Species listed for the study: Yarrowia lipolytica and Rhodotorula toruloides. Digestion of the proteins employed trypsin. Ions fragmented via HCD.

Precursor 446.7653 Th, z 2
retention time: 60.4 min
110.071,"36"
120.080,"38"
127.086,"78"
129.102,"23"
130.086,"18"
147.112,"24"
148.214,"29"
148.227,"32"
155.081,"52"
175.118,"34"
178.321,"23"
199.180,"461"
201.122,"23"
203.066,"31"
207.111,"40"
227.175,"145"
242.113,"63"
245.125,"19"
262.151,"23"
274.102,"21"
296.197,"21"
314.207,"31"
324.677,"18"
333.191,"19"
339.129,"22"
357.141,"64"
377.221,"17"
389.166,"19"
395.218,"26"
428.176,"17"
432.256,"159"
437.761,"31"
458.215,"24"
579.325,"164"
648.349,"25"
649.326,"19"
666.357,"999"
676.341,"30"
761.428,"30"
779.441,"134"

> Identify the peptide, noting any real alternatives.
LLSFGISR
P(correct): 0.99

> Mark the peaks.
imm F 120.080 | y(1) 175.118 | a(2) 199.180 | internal LS 201.122 | b(2) 227.175 | y(2)-NH3 245.125 | y(2) 262.151 | b(3)-H2O 296.197 | b(3) 314.207 | y(6)-H2O^2 324.677 | y(4) 432.256 | precursor-H2O^2 437.761 | y(5) 579.325 | y(6)-H2O 648.349 | y(6)-NH3 649.326 | y(6) 666.357 | y(7)-H2O 761.428 | y(7) 779.441

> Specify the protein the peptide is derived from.
Glyoxylate reductase (AAT19DRAFT_11036, A0A2S9ZYM4, Rhodotorula toruloides), residues 180 to 187; it is shared, with other genes numbering 2.

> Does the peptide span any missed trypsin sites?
It has none.

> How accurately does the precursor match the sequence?
The theoretical m/z is 446.7662, which gives an error of -2.0 ppm.

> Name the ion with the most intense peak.
What appears at m/z 666.357 is y(6), namely the last 6 residues (SFGISR), charge 1+.